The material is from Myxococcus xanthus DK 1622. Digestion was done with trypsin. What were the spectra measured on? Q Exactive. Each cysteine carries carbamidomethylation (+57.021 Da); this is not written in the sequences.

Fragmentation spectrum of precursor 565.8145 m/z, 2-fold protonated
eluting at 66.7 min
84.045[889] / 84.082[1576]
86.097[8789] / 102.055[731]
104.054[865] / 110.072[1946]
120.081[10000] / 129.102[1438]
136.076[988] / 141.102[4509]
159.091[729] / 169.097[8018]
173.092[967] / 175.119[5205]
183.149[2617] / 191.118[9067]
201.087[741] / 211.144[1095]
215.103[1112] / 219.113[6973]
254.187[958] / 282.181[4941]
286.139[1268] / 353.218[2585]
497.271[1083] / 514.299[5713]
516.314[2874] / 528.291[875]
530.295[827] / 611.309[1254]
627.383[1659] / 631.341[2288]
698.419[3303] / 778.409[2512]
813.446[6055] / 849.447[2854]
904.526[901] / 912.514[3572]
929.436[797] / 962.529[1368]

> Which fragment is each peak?
y1 +R (175.119), y4 +PLE (514.299), y5 +L (627.383), y6 +A (698.419), y7 +D (813.446), y8 +V (912.514), y9 2+ +F (530.295), b2 +AF (219.113), y4-NH3 (497.271), a2 (191.118), int LP-CO (183.149), int LP (211.144), int VD (215.103), int ALP (282.181), int VDA (286.139), E-H2O immonium (84.045), L/I immonium (86.097), E immonium (102.055), F immonium (120.081)

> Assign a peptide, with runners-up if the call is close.
AFVDALPLER
Match probability: 99%

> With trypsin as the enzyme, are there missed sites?
Count: 0.

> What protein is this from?
Uncharacterized protein (MXAN_4955, Q1D2L2), residues 197 to 206.